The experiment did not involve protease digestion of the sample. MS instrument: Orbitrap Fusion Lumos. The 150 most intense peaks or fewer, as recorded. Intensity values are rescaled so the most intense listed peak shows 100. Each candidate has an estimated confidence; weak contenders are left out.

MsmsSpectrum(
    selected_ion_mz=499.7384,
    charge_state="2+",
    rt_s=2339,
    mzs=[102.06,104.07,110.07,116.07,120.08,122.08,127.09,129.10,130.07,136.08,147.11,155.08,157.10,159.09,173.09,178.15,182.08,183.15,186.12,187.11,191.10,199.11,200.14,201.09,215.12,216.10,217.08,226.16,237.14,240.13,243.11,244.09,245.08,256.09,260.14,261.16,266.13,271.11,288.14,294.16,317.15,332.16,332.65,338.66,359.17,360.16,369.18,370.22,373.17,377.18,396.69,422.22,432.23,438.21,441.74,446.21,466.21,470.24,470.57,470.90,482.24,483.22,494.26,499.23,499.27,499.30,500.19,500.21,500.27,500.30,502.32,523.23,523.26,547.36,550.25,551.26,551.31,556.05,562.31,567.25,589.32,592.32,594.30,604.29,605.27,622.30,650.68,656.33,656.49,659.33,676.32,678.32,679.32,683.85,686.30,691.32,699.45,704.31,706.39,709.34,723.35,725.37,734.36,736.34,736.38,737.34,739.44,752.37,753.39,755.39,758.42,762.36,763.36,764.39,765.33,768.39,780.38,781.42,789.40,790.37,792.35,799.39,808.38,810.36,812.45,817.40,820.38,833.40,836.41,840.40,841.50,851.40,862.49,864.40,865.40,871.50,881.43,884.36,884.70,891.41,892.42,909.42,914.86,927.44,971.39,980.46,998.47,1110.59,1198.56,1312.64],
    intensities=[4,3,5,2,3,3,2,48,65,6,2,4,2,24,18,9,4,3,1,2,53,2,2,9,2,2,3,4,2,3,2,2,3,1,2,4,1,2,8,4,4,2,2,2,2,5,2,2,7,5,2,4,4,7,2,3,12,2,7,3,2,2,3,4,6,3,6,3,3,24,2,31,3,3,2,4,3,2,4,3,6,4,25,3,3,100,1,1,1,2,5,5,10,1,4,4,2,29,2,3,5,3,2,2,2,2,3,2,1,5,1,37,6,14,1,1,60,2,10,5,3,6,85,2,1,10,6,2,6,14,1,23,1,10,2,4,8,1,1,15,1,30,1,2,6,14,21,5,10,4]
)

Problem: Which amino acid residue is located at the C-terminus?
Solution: Alanine, A.

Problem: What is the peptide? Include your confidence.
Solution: AEQHGVWTA [99%]

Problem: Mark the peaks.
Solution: 191.10 -> y2+ +TA | 377.18 -> y3+ +W | 927.44 -> y8+ | 201.09 -> b2+ +AE | 466.21 -> b4+ +QH | 523.23 -> b5+ +G | 622.30 -> b6+ +V | 808.38 -> b7+ +W | 909.42 -> b8+ +T | 359.17 -> y3-H2O+ | 780.38 -> y7-H2O+ | 604.29 -> b6-H2O+ | 605.27 -> b6-NH3+ | 790.37 -> b7-H2O+ | 891.41 -> b8-H2O+ | 446.21 -> b8-H2O++ | 173.09 -> a2+ | 438.21 -> a4+ | 594.30 -> a6+ | 881.43 -> a8+ | 998.47 -> parent+ | 129.10 -> internal-GV-CO | 157.10 -> internal-GV | 260.14 -> internal-WT-CO | 266.13 -> internal-QH | 288.14 -> internal-WT | 294.16 -> internal-HGV | 422.22 -> internal-QHGV | 102.06 -> immonium E | 110.07 -> immonium H | 159.09 -> immonium W | 892.42 -> b8-H2O+ isotope

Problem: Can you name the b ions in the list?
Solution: b2, b4, b5, b6, b7 and b8.

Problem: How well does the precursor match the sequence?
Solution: +0.5 ppm, based on a calculated m/z of 499.7381.